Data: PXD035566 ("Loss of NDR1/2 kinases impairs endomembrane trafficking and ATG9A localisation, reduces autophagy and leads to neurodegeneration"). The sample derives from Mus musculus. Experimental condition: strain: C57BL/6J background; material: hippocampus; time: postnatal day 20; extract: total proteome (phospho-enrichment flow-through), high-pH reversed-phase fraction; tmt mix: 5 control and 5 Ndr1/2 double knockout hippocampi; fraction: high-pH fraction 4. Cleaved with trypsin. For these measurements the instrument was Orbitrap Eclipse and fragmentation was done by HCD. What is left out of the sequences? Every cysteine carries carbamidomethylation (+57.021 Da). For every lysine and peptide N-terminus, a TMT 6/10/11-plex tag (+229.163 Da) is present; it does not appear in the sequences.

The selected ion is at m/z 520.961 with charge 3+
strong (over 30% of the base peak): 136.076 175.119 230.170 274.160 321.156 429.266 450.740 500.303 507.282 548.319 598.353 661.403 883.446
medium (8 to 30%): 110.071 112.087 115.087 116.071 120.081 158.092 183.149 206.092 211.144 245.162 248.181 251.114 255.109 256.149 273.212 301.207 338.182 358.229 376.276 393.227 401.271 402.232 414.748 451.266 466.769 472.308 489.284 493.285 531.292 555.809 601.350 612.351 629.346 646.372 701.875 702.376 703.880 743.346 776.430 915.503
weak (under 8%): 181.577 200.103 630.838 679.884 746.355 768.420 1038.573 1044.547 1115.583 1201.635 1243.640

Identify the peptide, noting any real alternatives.
AGAAERDLPLYR
Estimated confidence: near certain, 99%
Other possibilities: nothing close

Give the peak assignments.
* 450.74 = b7++
* 175.12 = y1+
* 548.32 = y4+
* 136.08 = imm(Y)
* 429.27 = b3+
* 661.40 = y5+
* 230.17 = cleaved tag
* 500.30 = b4+
* 883.45 = b7-NH3+
* 507.28 = b8++
* 321.16 = y2-NH3+
* 555.81 = b9++
* 629.35 = b5+
* 531.29 = y8++
* 358.23 = b2+
* 158.09 = y1-NH3+
* 211.14 = internal LP
* 183.15 = internal LP-CO
* 401.27 = a3+
* 776.43 = y6+
* 612.35 = b10++
* 338.18 = y2+
* 451.27 = y3+
* 393.23 = b6++
* 273.21 = a1+
* 301.21 = b1+
* 466.77 = y7++
* 472.31 = a4+
* 112.09 = imm(R-NH3)
* 601.35 = a5+
* 915.50 = y7-NH3+
* 200.10 = internal GAA
* 630.84 = y11++
* 768.42 = b6-NH3+
* 1115.58 = y9-NH3+
* 1044.55 = y8-NH3+
* 1243.64 = y11-NH3+